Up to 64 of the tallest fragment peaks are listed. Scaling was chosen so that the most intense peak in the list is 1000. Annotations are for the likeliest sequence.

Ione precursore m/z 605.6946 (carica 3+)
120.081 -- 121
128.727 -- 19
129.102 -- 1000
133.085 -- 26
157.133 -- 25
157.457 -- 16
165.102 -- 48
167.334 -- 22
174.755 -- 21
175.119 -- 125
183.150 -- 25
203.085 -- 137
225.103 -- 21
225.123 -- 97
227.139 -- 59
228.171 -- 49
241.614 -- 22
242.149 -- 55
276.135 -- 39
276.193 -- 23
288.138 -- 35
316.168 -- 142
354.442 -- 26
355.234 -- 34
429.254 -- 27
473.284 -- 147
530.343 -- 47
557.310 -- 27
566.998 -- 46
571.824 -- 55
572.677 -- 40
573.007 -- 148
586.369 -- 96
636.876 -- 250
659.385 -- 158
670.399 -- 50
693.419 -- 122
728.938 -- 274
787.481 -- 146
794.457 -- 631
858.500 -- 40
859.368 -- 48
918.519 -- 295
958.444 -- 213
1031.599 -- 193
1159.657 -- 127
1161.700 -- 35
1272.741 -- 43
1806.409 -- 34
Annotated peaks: y1 +R 175.119; y4 +LNK 530.343; y5 +E 659.385; y6 +K 787.481; y7 +M 918.519; y8 +I 1031.599; y9 +Q 1159.657; y10 +L 1272.741; y10^2+ 636.876; y11^2+ +I 693.419; y12^2+ +A 728.938; y13^2+ +M 794.457; y14^2+ +K 858.500; b2 +VK 228.171; y9-NH3^2+ 571.824; int MA 203.085; int LQ 242.149; int MAI 316.168; int ILQ 355.234; int MAIL 429.254
Peptide: VKMAILQIMKELNKR 0.99
Monoisotopic mass: 1814.0634 Da
Intensity explained: 54%
Source protein: Transcription intermediary factor 1-beta (TRIM28, Q13263)
Residues: 295-309
Precursor neutral mass: 1814.062 Da
Order taken from the database: L12-K14

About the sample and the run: Source organism: Homo sapiens. Fragmented using HCD.